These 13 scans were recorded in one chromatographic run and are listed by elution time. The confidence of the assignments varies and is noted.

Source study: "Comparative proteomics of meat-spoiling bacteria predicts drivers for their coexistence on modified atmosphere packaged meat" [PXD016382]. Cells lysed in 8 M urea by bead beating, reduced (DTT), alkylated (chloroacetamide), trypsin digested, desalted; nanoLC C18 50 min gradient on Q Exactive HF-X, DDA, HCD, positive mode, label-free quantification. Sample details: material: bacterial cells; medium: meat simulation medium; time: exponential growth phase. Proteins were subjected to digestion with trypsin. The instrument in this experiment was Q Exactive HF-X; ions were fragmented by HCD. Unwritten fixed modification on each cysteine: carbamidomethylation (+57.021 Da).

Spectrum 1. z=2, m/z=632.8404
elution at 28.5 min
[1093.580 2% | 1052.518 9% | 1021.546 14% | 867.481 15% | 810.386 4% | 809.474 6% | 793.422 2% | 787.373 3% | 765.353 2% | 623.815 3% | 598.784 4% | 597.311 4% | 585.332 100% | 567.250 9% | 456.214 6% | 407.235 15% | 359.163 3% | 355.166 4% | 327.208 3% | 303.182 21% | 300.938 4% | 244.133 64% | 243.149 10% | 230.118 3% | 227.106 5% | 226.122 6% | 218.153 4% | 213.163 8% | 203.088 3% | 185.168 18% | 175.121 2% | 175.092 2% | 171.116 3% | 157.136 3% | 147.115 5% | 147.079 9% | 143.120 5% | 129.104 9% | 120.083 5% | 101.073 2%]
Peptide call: none found

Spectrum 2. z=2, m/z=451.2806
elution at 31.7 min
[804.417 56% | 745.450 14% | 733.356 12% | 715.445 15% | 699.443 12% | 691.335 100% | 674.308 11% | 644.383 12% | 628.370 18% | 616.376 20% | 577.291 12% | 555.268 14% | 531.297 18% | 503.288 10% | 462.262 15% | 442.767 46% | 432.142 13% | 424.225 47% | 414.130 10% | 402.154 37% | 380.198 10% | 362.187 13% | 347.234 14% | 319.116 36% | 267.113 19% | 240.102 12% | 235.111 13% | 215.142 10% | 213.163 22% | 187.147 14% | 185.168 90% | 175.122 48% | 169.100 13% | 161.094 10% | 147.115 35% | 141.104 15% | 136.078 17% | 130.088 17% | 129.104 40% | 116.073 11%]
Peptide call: RAMIGVVR [weak, 50%]
Matched peaks:
[804.417 56% ? | 745.450 14% y7+ | 733.356 12% ? | 715.445 15% ? | 699.443 12% ? | 691.335 100% ? | 674.308 11% ? | 644.383 12% ? | 628.370 18% b6+ | 616.376 20% ? | 577.291 12% ? | 555.268 14% ? | 531.297 18% ? | 503.288 10% ? | 462.262 15% ? | 442.767 46% prec-NH3++ | 432.142 13% ? | 424.225 47% ? | 414.130 10% ? | 402.154 37% ? | 380.198 10% ? | 362.187 13% ? | 347.234 14% ? | 319.116 36% ? | 267.113 19% ? | 240.102 12% ? | 235.111 13% ? | 215.142 10% ? | 213.163 22% ? | 187.147 14% ? | 185.168 90% ? | 175.122 48% y1+ | 169.100 13% ? | 161.094 10% ? | 147.115 35% ? | 141.104 15% ? | 136.078 17% ? | 130.088 17% ? | 129.104 40% ? | 116.073 11% ?]

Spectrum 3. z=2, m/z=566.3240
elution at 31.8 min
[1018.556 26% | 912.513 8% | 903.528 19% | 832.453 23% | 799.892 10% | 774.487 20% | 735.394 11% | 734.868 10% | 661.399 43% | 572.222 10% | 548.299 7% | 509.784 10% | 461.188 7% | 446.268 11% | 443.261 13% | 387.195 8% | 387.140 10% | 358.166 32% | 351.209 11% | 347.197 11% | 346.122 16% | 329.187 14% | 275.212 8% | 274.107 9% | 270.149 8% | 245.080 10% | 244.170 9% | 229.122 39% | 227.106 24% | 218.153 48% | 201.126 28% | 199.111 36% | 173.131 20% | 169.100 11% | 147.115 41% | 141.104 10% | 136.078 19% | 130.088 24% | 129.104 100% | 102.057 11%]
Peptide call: no confident match

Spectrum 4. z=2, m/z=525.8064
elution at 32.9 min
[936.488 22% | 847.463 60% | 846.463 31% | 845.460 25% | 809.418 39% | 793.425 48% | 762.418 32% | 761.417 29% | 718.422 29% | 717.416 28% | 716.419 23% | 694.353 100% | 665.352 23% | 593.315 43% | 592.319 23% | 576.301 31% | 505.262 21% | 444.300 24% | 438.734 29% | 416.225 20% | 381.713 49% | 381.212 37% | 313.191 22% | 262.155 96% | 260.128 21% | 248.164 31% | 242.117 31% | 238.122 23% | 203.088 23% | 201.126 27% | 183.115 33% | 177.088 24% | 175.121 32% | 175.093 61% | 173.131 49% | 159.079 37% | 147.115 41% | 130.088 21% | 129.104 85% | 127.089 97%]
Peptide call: KILDMTTTK [weak, 60%]
Matched peaks:
[936.488 22% ? | 847.463 60% ? | 846.463 31% ? | 845.460 25% ? | 809.418 39% y7+ | 793.425 48% ? | 762.418 32% ? | 761.417 29% ? | 718.422 29% ? | 717.416 28% ? | 716.419 23% ? | 694.353 100% ? | 665.352 23% ? | 593.315 43% ? | 592.319 23% ? | 576.301 31% ? | 505.262 21% ? | 444.300 24% ? | 438.734 29% ? | 416.225 20% ? | 381.713 49% ? | 381.212 37% ? | 313.191 22% ? | 262.155 96% ? | 260.128 21% ? | 248.164 31% y2+ | 242.117 31% ? | 238.122 23% ? | 203.088 23% ? | 201.126 27% ? | 183.115 33% ? | 177.088 24% ? | 175.121 32% ? | 175.093 61% ? | 173.131 49% ? | 159.079 37% ? | 147.115 41% y1+ | 130.088 21% y1-NH3+ | 129.104 85% ? | 127.089 97% ?]

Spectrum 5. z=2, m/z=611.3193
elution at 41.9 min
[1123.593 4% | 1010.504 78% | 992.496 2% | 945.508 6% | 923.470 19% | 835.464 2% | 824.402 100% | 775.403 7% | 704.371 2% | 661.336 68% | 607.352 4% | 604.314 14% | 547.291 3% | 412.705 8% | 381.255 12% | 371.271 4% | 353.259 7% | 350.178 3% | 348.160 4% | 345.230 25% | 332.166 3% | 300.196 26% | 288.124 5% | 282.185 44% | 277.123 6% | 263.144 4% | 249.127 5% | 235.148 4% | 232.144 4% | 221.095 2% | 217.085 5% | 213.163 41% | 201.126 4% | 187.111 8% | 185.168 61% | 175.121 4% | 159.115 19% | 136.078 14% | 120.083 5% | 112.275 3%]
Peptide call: FEAVAEDIATR [weak, 50%]
Matched peaks:
[1123.593 4% ? | 1010.504 78% ? | 992.496 2% ? | 945.508 6% y9+ | 923.470 19% ? | 835.464 2% ? | 824.402 100% ? | 775.403 7% y7+ | 704.371 2% y6+ | 661.336 68% ? | 607.352 4% ? | 604.314 14% ? | 547.291 3% ? | 412.705 8% ? | 381.255 12% ? | 371.271 4% ? | 353.259 7% ? | 350.178 3% ? | 348.160 4% b3+ | 345.230 25% ? | 332.166 3% ? | 300.196 26% ? | 288.124 5% ? | 282.185 44% ? | 277.123 6% b2+ | 263.144 4% ? | 249.127 5% a2+ | 235.148 4% ? | 232.144 4% ? | 221.095 2% ? | 217.085 5% ? | 213.163 41% ? | 201.126 4% ? | 187.111 8% ? | 185.168 61% ? | 175.121 4% y1+ | 159.115 19% ? | 136.078 14% ? | 120.083 5% imm(F) | 112.275 3% ?]
Further peaks fit a co-eluting peptide: VLSVYGGSDIGR (2+, m/z 611.83): b2+ 213.163, y2+ 232.144, b3+ 300.196, y3+ 345.230, y5+ 547.291, y6+ 604.314, y7+ 661.336, y8+ 824.402, y9+ 923.470, y10+ 1010.504, y11+ 1123.593

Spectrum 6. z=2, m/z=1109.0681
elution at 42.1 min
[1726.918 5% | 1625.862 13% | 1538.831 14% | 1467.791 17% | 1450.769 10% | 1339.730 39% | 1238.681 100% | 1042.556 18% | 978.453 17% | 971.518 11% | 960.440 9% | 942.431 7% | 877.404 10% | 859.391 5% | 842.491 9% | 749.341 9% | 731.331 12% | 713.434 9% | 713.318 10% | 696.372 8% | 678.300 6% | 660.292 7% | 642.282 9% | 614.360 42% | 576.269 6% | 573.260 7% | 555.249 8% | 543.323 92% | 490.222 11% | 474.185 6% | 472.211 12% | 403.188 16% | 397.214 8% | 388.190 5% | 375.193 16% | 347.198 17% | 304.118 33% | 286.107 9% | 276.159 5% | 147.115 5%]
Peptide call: no reliable match

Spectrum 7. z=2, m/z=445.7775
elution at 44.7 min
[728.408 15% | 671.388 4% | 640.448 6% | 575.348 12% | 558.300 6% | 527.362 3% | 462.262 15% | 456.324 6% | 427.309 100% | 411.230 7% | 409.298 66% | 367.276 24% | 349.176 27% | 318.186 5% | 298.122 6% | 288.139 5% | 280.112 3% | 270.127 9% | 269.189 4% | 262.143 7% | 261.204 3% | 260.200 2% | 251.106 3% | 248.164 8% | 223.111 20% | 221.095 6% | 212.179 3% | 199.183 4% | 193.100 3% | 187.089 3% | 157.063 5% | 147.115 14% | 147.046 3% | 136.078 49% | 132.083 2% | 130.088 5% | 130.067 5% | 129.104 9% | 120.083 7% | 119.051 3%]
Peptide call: SYLAPLVK [moderate, 80%]
Matched peaks:
[728.408 15% ? | 671.388 4% ? | 640.448 6% y6+ | 575.348 12% ? | 558.300 6% ? | 527.362 3% y5+ | 462.262 15% ? | 456.324 6% y4+ | 427.309 100% ? | 411.230 7% ? | 409.298 66% ? | 367.276 24% ? | 349.176 27% ? | 318.186 5% ? | 298.122 6% ? | 288.139 5% ? | 280.112 3% ? | 270.127 9% ? | 269.189 4% ? | 262.143 7% ? | 261.204 3% ? | 260.200 2% ? | 251.106 3% b2+ | 248.164 8% ? | 223.111 20% a2+ | 221.095 6% ? | 212.179 3% ? | 199.183 4% ? | 193.100 3% ? | 187.089 3% ? | 157.063 5% ? | 147.115 14% y1+ | 147.046 3% ? | 136.078 49% imm(Y) | 132.083 2% ? | 130.088 5% y1-NH3+ | 130.067 5% ? | 129.104 9% y1-H2O+ | 120.083 7% ? | 119.051 3% ?]

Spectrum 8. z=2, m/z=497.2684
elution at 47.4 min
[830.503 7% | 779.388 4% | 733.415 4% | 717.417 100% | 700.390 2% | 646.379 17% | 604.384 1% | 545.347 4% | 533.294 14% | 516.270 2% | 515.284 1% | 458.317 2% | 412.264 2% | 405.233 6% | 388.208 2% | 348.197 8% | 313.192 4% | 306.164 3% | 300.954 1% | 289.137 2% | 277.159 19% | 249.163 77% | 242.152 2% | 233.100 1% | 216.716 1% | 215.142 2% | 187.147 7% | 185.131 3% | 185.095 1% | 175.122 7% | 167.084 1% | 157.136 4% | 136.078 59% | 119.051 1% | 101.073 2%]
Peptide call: no reliable match

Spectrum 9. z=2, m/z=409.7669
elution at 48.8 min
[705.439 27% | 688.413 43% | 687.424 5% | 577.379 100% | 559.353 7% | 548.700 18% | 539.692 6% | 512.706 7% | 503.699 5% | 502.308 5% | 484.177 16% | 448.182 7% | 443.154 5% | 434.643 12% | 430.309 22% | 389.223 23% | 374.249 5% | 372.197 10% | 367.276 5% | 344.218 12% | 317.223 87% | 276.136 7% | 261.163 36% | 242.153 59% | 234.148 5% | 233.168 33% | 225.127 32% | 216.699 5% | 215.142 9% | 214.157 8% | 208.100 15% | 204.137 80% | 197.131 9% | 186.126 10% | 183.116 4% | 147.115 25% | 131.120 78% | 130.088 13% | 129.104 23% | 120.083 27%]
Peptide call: M[+15.9949]IKLIGK [weak, 60%]
Matched peaks:
[705.439 27% ? | 688.413 43% ? | 687.424 5% ? | 577.379 100% ? | 559.353 7% ? | 548.700 18% ? | 539.692 6% ? | 512.706 7% ? | 503.699 5% ? | 502.308 5% b4+ | 484.177 16% ? | 448.182 7% ? | 443.154 5% ? | 434.643 12% ? | 430.309 22% y4+ | 389.223 23% b3+ | 374.249 5% ? | 372.197 10% b3-NH3+ | 367.276 5% ? | 344.218 12% ? | 317.223 87% y3+ | 276.136 7% ? | 261.163 36% ? | 242.153 59% ? | 234.148 5% ? | 233.168 33% ? | 225.127 32% ? | 216.699 5% ? | 215.142 9% ? | 214.157 8% ? | 208.100 15% ? | 204.137 80% y2+ | 197.131 9% b2-CH4SO+ | 186.126 10% y2-H2O+ | 183.116 4% ? | 147.115 25% y1+ | 131.120 78% ? | 130.088 13% y1-NH3+ | 129.104 23% y1-H2O+ | 120.083 27% ?]

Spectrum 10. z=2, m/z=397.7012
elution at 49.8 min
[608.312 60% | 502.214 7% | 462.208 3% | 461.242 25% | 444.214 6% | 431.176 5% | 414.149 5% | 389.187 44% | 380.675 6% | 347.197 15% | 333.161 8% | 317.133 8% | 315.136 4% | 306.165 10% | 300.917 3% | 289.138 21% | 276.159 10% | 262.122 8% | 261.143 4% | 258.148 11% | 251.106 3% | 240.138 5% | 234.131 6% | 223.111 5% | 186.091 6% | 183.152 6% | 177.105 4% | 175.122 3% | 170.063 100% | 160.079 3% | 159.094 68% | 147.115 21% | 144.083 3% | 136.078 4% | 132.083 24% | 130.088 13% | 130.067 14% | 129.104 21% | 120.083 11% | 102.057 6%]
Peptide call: no reliable match

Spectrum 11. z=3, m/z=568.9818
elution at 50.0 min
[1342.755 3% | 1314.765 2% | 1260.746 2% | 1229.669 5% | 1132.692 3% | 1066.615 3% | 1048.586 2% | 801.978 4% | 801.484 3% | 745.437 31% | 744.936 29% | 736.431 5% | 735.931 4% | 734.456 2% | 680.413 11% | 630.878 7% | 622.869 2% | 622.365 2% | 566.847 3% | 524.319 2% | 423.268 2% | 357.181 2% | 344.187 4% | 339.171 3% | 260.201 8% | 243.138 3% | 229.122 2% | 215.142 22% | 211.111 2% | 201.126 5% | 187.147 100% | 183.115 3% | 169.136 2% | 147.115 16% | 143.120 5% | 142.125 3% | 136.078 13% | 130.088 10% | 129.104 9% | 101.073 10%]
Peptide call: not identified

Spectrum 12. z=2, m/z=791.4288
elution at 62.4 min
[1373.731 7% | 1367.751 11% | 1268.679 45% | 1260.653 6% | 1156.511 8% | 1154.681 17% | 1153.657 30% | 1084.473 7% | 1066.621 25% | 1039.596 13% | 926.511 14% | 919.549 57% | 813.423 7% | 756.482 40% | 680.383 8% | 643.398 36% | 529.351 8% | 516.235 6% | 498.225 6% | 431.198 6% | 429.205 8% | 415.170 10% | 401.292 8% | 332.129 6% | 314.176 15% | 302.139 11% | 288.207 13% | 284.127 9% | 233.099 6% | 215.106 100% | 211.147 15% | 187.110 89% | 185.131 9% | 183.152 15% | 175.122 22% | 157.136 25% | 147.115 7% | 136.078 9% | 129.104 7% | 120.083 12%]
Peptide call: no confident match

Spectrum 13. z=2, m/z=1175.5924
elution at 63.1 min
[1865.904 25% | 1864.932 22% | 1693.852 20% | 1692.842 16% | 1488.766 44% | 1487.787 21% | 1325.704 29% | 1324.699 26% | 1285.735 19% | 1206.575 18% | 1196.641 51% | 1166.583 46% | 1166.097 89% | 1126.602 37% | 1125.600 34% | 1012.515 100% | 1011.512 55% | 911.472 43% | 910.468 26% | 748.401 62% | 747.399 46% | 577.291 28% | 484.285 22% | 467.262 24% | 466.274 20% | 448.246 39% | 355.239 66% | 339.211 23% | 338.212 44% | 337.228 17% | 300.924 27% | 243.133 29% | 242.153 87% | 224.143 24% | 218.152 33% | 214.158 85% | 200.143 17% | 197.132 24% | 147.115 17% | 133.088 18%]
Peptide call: no reliable match